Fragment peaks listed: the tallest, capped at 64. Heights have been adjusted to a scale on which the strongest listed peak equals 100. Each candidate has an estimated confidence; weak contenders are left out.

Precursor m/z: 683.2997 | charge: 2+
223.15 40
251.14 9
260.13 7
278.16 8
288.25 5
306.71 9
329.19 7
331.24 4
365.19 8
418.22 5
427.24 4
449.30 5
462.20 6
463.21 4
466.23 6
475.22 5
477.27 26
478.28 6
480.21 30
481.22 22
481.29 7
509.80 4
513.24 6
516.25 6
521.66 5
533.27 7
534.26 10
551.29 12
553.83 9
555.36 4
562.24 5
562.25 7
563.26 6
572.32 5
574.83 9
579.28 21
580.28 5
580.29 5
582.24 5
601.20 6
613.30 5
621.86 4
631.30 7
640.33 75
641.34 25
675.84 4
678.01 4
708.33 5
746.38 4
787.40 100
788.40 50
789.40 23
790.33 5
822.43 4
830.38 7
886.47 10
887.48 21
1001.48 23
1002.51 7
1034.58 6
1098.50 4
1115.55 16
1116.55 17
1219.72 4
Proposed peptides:
1) SYNDVFYSDGAK - 99%
Modifications: none
Precursor mass error: -2.6 ppm
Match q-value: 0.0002
From protein: Glutathione-independent glyoxalase HSP31 (HSP31, Q04432)
Residues: 12-23
Protein's organism: Saccharomyces cerevisiae
Stretches of unproven order: S1-Y2, S8-K12
Ions assigned:
mz,ion
223.15,a2
251.14,b2
365.19,b3
462.20,b4-H2O
477.27,y5
478.28,y5+i
480.21,b4
551.29,a5
562.25,b5-NH3
579.28,b5
580.28,b5+i
640.33,y6
641.34,y6+i
708.33,b6-H2O
787.40,y7
788.40,y7+i
886.47,y8
1001.48,y9
1002.51,y9+i
1098.50,y10-NH3
1115.55,y10

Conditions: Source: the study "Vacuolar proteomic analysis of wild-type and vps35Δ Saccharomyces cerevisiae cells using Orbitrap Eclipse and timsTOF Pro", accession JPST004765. Organism: Saccharomyces cerevisiae. Experimental condition: strain: BY4741; material: isolated vacuoles; genotype: wild type; time: stationary phase. Peptides were produced with trypsin as the protease. Expect fragment mass errors of up to 0.5 m/z.